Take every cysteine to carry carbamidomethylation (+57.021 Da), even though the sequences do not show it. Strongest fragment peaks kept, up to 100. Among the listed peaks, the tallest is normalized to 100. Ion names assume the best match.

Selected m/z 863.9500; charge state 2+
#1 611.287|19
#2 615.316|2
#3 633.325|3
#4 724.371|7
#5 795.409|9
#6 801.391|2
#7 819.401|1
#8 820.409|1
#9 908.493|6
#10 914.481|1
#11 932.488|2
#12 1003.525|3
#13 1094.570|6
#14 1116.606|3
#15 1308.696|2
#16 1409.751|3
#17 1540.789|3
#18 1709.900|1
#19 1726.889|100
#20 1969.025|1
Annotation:
* 611.287 = y5
* 615.316 = b5-H2O
* 633.325 = b5
* 724.371 = y6
* 795.409 = y7
* 801.391 = b6-H2O
* 819.401 = b6
* 908.493 = y8
* 914.481 = b7-H2O
* 932.488 = b7
* 1003.525 = b8
* 1094.570 = y9
* 1116.606 = b9
* 1308.696 = y10
* 1409.751 = y11
* 1540.789 = y12
* 1726.889 = prec
Assignment: SVMTK(+86.04)WLAIPDHSR
Reliability: 0.90
Competing matches: none in contention
Modified residues: hydroxyisobutyrylation on K5
Chemical formula: C77H123N21O22S
Explained intensity: 98%
Source protein: Enoyl-CoA delta isomerase 1, mitochondrial (Eci1, P42125)
Residues: 225-238
Taxon: Mus musculus
Measured neutral mass: 1725.885 Da

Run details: Sample: Mus musculus. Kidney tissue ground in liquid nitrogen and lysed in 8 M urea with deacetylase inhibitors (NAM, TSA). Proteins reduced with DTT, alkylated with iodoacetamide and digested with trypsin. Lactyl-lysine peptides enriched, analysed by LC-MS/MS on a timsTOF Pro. Conditions of this sample: material: kidney. Digestion of the proteins employed trypsin. Acquired on timsTOF Pro. The peak lists were processed by MaxQuant, which moves fragments of known charge to their 1+ m/z.